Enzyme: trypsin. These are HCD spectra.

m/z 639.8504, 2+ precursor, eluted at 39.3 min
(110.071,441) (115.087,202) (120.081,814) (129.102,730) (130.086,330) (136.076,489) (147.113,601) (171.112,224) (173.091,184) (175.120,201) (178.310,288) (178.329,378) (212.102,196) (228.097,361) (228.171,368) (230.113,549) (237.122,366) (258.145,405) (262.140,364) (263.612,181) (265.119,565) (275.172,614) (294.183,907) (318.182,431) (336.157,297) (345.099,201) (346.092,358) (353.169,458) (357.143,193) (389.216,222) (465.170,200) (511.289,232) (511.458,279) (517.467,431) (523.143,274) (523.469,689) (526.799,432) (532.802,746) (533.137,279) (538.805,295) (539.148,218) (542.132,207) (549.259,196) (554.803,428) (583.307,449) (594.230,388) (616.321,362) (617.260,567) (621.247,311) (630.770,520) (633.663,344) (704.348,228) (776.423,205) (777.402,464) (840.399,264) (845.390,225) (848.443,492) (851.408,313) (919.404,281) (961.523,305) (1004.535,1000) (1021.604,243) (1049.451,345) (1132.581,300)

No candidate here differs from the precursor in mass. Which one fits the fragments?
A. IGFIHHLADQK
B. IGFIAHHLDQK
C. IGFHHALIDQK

B fits best.

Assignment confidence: very high, 99%
What each peak is: imm(H) 110.071, imm(F) 120.081, y1-H2O 129.102, y1-NH3 130.086, y1 147.113, b2 171.112, y2-NH3 258.145, y2 275.172, b3 318.182, int(GFIA) 389.216, y9(2+) 554.803, y10(2+) 583.307, b7 776.423, y6 777.402, y7 848.443, y8 961.523, b9 1004.535, b10 1132.581